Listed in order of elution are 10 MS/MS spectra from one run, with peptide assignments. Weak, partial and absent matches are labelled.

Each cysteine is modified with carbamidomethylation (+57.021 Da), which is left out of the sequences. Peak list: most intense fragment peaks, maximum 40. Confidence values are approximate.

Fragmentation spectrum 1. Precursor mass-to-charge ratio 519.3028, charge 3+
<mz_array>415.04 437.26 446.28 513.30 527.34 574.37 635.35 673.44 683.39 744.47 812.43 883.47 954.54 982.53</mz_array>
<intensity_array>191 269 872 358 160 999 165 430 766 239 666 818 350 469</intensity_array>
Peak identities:
446.28  y4
574.37  y5
673.44  y6
744.47  y7
437.26  y8(2+)
683.39  b6
812.43  b7
883.47  b8
982.53  b9
635.35  y12-NH3(2+)
954.54  a9
513.30  precursor-H2O(3+)
Best hit: RIIGQDEAVKAISR, high, 90%
PTMs: none
Observed mass: 1554.887 Da

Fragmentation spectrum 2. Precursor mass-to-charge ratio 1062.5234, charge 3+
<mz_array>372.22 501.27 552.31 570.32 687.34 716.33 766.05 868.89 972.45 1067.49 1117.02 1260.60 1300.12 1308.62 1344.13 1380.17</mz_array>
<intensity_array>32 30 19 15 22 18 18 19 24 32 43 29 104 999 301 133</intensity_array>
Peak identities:
372.22  y3
501.27  y4
687.34  y6
972.45  y9
1308.62  y26(2+)
1344.13  y27(2+)
570.32  b6
1300.12  y26-NH3(2+)
552.31  b6-H2O
Best hit: VVTQAAPSSIVESSQAEGGGEKTGVEADEPQK, low, 60%
Observed mass: 3184.548 Da

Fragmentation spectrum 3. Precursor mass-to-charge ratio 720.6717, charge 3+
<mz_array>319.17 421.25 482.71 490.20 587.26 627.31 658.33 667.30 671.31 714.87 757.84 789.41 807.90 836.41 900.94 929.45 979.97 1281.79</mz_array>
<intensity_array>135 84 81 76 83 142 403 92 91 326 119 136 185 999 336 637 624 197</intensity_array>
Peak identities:
319.17  y3
658.33  y12(2+)
714.87  y13(2+)
807.90  y15(2+)
836.41  y16(2+)
900.94  y17(2+)
929.45  y18(2+)
979.97  y19(2+)
Best hit: SNTGEGGELPSRMEPLADGSR, high, 90%
PTMs: none
Observed mass: 2158.993 Da

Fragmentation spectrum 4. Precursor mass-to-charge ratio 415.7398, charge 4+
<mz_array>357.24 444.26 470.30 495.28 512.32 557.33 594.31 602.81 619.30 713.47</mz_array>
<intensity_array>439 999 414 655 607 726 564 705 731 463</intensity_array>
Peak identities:
713.47  y6
495.28  y8(2+)
557.33  b5
602.81  b10(2+)
594.31  b10-NH3(2+)
470.30  internal-LKDL
Best hit: SLKDLNFEKEVIPK, high, 90%
PTMs: none
Observed mass: 1658.930 Da

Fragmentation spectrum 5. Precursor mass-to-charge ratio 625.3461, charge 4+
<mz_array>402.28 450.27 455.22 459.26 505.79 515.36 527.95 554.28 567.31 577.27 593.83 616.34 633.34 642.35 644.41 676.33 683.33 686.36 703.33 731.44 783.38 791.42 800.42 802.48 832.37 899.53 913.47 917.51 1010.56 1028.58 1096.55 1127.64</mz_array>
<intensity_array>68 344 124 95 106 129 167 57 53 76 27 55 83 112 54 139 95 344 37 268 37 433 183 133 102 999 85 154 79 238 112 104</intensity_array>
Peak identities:
402.28  y3
515.36  y4
644.41  y5
731.44  y6
802.48  y7
899.53  y8
450.27  y8(2+)
1028.58  y9
791.42  y14(2+)
527.95  y14(3+)
577.27  b5
676.33  b6
917.51  b8
459.26  b8(2+)
1127.64  b10
686.36  b12(2+)
800.42  b14(2+)
1010.56  y9-H2O
505.79  y9-H2O(2+)
455.22  internal-PLDE
554.28  internal-PLDEV
683.33  internal-PLDEVE
Best hit: FKDADVKIPLDEVEPASEIVKR, very high, 99%
PTMs: none
Observed mass: 2497.355 Da

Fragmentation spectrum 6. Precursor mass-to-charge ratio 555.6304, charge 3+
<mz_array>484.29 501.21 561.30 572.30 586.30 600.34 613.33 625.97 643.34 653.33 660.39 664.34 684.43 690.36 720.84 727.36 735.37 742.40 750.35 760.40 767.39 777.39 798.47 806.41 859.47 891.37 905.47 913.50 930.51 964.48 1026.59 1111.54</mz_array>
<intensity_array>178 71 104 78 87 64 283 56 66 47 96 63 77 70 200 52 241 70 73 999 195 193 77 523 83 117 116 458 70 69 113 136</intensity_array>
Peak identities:
484.29  y4
613.33  y5
760.40  y6
859.47  y7
930.51  y8
664.34  b6
735.37  b7
806.41  b8
905.47  b9
742.40  y6-H2O
501.21  internal-FESH
Best hit: YSDKGLAAVFESHLK, high, 90%
PTMs: none
Observed mass: 1663.869 Da

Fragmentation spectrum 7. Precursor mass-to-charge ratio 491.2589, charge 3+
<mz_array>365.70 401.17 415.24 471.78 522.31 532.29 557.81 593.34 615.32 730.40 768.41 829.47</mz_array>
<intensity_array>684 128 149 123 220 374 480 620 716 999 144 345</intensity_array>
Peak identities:
522.31  y4
593.34  y5
730.40  y6
365.70  y6(2+)
829.47  y7
415.24  y7(2+)
471.78  y8(2+)
557.81  y10(2+)
615.32  y11(2+)
401.17  internal-IDGD
Best hit: EIDGDLVHAYLAR, very high, 99%
PTMs: none
Observed mass: 1470.755 Da

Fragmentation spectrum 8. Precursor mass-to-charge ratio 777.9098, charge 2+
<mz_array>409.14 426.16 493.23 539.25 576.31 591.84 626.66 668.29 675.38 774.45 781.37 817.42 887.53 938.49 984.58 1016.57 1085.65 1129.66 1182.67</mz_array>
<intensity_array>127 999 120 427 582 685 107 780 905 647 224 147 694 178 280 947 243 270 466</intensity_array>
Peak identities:
576.31  y5
675.38  y6
774.45  y7
887.53  y8
1016.57  y9
1129.66  y10
426.16  b4
539.25  b5
668.29  b6
781.37  b7
409.14  b4-NH3
Best hit: [Gln->pyro-Glu]-QGQELELVVGTDKR, high, 90%
PTMs: cyclisation to pyroglutamate on the N-terminus
Observed mass: 1553.805 Da

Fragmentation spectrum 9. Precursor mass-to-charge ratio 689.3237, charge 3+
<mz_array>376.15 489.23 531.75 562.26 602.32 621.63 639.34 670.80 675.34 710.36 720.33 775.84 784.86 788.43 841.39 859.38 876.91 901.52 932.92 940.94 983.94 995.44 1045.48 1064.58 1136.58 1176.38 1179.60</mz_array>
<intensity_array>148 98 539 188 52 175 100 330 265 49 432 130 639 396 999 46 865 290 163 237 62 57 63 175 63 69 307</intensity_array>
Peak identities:
531.75  y8(2+)
670.80  y10(2+)
720.33  y11(2+)
784.86  y12(2+)
841.39  y13(2+)
876.91  y14(2+)
940.94  y15(2+)
859.38  y7-NH3
775.84  y12-H2O(2+)
Best hit: ANQALEVYDWMNNRGER, high, 90%
PTMs: none
Observed mass: 2064.949 Da

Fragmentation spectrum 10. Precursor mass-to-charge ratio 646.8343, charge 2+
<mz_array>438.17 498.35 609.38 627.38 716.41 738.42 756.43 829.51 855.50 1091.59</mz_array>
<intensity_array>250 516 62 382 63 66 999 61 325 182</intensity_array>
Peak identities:
627.38  y5
756.43  y6
855.50  y7
438.17  b3
609.38  y5-H2O
738.42  y6-H2O
Best hit: [Gln->pyro-Glu]-QYYVEEPLLR, high, 90%
PTMs: cyclisation to pyroglutamate on the N-terminus
Observed mass: 1291.654 Da

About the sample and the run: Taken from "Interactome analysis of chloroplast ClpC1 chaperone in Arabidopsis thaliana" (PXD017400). The sample was obtained from Arabidopsis thaliana. Protein cleavage by trypsin. Measurements were performed with Q Exactive as the instrument.